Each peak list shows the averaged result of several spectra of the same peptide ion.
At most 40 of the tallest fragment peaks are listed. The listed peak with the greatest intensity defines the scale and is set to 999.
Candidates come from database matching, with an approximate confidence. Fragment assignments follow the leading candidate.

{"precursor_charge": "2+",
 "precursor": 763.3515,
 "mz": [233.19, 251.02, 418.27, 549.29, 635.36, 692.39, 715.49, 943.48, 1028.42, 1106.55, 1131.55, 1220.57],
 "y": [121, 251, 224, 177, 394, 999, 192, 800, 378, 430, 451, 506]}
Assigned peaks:
418.27 → y3-17
635.36 → y5
692.39 → y6
1220.57 → y10
Possible peptides: {"FGTDYSYGSLPYR": "90%"}
Modifications: none
Elemental formula: C71H96N16O22
Intensity explained: 43%
Cleavages seen: 3 of 12
Order not shown by the fragments: F1-T3, D4-Y7, S9-R13

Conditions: In terms of species, the sample is from Escherichia coli. Precursor fragmentation: HCD. Fragments were measured at unit resolution, so match them within 0.5 m/z.